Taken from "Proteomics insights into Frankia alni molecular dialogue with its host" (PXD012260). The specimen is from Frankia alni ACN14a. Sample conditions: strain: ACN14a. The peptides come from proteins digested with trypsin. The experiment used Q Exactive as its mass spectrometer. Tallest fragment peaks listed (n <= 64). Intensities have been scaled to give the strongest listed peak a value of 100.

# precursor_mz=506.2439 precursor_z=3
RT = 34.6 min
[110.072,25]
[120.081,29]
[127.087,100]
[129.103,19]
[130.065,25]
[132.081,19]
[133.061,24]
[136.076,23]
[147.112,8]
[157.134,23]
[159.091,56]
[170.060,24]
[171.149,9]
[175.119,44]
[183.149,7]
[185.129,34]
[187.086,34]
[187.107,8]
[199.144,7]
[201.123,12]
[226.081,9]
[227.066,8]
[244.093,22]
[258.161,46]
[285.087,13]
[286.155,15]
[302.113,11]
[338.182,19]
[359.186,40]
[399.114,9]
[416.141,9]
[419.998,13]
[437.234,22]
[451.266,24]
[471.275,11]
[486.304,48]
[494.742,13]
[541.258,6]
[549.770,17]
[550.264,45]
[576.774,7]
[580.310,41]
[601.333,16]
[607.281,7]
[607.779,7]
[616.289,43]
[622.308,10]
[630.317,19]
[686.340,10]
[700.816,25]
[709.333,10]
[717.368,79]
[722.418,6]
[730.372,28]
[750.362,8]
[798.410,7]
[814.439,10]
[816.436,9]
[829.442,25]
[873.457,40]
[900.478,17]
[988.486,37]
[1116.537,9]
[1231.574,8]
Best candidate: VWDQDGVHEIYR
Certainty: 99%
Modified residues: none
Formula: C68H97N19O21
Share of listed intensity explained: 53%
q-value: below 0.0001
Source protein: Alpha-1,4-glucosidase (aglA, Q0RPN5)
Species: Frankia alni
Precursor neutral mass: 1515.710 Da
Order taken from the database: none
Fragment annotation:
  110.072 immonium H
  136.076 immonium Y
  159.091 immonium W
  175.119 y1
  244.093 internal DQ
  258.161 a2
  286.155 b2
  302.113 internal WD
  338.182 y2
  359.186 y5++
  416.141 internal DQDG
  437.234 y7++
  451.266 y3
  494.742 y8++
  549.770 y9-H2O++
  550.264 y9-NH3++
  580.310 y4
  607.281 y10-H2O++
  607.779 y10-NH3++
  616.289 y10++
  700.816 y11-NH3++
  709.333 y11++
  717.368 y5
  816.436 y6
  873.457 y7
  988.486 y8
  1116.537 y9
  1231.574 y10